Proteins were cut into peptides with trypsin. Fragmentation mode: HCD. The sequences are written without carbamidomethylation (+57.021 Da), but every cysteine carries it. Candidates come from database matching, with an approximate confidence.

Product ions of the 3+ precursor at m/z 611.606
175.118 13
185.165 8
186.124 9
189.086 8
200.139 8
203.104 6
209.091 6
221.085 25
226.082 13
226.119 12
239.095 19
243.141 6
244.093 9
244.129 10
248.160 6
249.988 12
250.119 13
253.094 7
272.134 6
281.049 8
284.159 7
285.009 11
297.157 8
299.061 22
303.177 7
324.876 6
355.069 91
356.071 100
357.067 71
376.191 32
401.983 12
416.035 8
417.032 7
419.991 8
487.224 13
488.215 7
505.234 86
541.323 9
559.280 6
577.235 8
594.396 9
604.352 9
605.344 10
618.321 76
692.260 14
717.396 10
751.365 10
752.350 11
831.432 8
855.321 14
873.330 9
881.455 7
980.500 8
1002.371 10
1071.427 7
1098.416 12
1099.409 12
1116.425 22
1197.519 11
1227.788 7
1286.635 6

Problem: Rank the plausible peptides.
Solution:
  ENVDHDYENVIESNR (prob. 0.99)

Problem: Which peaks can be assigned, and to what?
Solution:
175.12: y1
376.19: y3
505.23: y4
618.32: y5
717.40: y6
831.43: y7
244.09: b2
873.33: b7
1002.37: b8
1116.43: b9
272.13: y2-NH3
487.22: y4-H2O
488.22: y4-NH3
226.08: b2-H2O
577.24: b5-H2O
692.26: b6-H2O
855.32: b7-H2O
1098.42: b9-H2O
1099.41: b9-NH3

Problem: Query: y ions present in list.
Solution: y1, y3, y4, y5, y6 and y7.

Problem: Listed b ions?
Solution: b2, b7, b8 and b9.

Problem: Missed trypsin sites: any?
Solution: Missed sites: 0.

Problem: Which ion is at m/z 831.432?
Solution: Peak at m/z 831.432, assigned y7: the last 7 residues (NVIESNR), charge 1+.